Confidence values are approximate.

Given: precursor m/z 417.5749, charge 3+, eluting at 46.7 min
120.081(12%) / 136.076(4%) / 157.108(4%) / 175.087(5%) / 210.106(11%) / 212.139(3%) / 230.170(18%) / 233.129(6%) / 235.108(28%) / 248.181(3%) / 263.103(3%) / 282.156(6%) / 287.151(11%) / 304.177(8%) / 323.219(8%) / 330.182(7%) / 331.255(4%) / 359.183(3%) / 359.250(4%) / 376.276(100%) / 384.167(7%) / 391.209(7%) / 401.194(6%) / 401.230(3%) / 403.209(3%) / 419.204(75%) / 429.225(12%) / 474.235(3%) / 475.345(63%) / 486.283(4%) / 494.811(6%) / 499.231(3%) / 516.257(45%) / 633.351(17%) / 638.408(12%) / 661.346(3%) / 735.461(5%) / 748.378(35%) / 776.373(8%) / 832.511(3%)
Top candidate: DFRPPYVK(tmt)
Confidence: confident, 99%
Precursor mass error: +0.5 ppm; Share of listed intensity explained: 81%; Bonds covered: 6 of 7; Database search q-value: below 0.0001; Protein's organism: Mus musculus
Identified fragments: 376.28 -> y1; 475.35 -> y2; 638.41 -> y3; 735.46 -> y4; 832.51 -> y5; 494.81 -> y6 2+; 263.10 -> b2; 419.20 -> b3; 210.11 -> b3 2+; 516.26 -> b4; 776.37 -> b6; 359.25 -> y1-NH3; 401.19 -> b3-H2O; 499.23 -> b4-NH3; 235.11 -> a2; 391.21 -> a3; 748.38 -> a6; 304.18 -> FR internal; 401.23 -> FRP internal; 120.08 -> F immonium; 136.08 -> Y immonium; 230.17 -> whole tag

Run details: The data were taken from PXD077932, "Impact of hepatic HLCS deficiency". In terms of species, the sample is from Mus musculus. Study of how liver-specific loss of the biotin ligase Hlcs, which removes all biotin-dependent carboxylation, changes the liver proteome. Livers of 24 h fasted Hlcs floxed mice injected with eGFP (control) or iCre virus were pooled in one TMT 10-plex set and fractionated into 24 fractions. Conditions of this sample: run type: fraction series; material: liver; genotype: Hlcs floxed; time: 24 h fasted; tmt mix: eGFP-injected control and iCre-injected Hlcs liver knockout; fraction: 13. Digestion was done with trypsin. Instrument: Orbitrap Fusion Lumos (fragmentation by HCD).